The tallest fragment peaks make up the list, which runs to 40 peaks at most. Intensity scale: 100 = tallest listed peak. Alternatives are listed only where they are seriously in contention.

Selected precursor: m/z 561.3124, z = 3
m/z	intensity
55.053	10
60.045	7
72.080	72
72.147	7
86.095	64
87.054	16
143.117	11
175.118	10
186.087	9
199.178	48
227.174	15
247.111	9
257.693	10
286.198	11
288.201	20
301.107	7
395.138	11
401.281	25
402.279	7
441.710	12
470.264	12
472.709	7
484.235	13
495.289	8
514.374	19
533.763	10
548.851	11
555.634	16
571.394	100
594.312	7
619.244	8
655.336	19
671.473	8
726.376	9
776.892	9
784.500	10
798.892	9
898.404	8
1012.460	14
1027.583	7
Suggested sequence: ILDQGQAGDNVGLLLR - 99%
Formula: C72H124N22O24 | Theoretical neutral mass: 1680.9159 Da | Matched intensity: 72% | Protein match: Elongation factor Tu (L484_025018, W9QVI5) | Position in protein: 344-359 | Observed mass: 1680.915 Da | Order not fixed by the main ion series: D3-Q4, G5-Q6, G8-D9
Annotated peaks: 175.118 y1 | 288.201 y2 | 401.281 y3 | 514.374 y4 | 571.394 y5 | 286.198 y5 2+ | 784.500 y7 | 1027.583 y10 | 227.174 b2 | 470.264 b4 | 655.336 b6 | 726.376 b7 | 1012.460 b10 | 199.178 a2 | 555.634 parent-NH3 3+ | 186.087 internal-QG | 72.080 immonium V | 86.095 immonium L/I | 87.054 immonium N

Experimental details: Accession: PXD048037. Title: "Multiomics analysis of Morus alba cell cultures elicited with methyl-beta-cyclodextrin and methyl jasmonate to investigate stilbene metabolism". Organism: Morus alba. Sample details: material: suspension culture cells; extract: total protein, phenol extraction, tryptic digest; time: 24 h. The proteins were cleaved with trypsin. The fragmentation method was CID, and the measurements were made on 6550 iFunnel Q-TOF LC/MS.